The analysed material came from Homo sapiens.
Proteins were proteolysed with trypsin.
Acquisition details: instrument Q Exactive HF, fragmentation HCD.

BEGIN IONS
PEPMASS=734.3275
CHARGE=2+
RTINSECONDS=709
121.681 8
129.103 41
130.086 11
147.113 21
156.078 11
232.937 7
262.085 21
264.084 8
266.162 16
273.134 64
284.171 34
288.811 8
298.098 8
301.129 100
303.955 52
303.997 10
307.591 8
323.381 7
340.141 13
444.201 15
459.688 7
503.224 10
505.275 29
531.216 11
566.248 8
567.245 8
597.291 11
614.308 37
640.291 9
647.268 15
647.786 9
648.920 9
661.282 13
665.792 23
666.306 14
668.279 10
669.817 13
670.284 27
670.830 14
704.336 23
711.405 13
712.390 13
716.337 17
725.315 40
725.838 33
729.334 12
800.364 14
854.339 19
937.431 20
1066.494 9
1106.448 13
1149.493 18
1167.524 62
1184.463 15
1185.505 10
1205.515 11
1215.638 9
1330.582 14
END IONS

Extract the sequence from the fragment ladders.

Precursor (2+) at m/z 734.3275: neutral mass 1466.640 Da.

For the y series, read from the C-terminus and start from water plus a proton (19.018):
y1 147.113: +128.095 = K
y2 284.171: +137.058 = H
y3 444.201: +160.030 = C(+57.02)
y5 614.308: +170.107 = possibly A + V, or G + L/I
y6 729.334: +115.026 = D
y7 800.364: +71.030 = A
y8 937.431: +137.067 = H
y10 1167.524: +230.093 = possibly E + T, or M + V
y11 1330.582: +163.058 = Y
The whole peptide (MH+) lies 137.07 above the last y ion, matching H

b ladder, read from the N-terminal end, beginning with a proton (1.007):
b2 301.129: +300.122 = possibly H + Y, or N + W
b4 531.216: +230.087 = possibly E + T
b5 668.279: +137.063 = H
b? 854.339: +186.060 = possibly W, or A + D, or E + G
b? 1184.463: +330.124 = a gap, left open
From the end of the b ladder to the whole peptide (MH+, less water): 265.17 = a gap, left open

The steps fix HY[230.087 Da]HAD[170.107 Da]C[+57.0215]HK, where a mass stands for residues that they leave open.

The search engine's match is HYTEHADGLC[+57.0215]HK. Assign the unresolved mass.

The gap of 230.087 is TE, calculated 230.090.
The gap of 170.107 is GL, calculated 170.106.
The whole peptide comes to 1466.636 Da, against 1466.640 measured.

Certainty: 0.99
Fragment assignments: 129.103 is y1-H2O, 130.086 is y1-NH3, 147.113 is y1, 266.162 is y2-H2O, 273.134 is a2, 284.171 is y2, 298.098 is int. C[+57.0215]H, 301.129 is b2, 444.201 is y3, 503.224 is a4, 531.216 is b4, 597.291 is y5-NH3, 614.308 is y5, 661.282 is b11++, 665.792 is y11++, 668.279 is b5, 725.315 is p-H2O++, 729.334 is y6, 800.364 is y7, 854.339 is b7, 937.431 is y8, 1149.493 is y10-H2O, 1167.524 is y10, 1184.463 is b10, 1330.582 is y11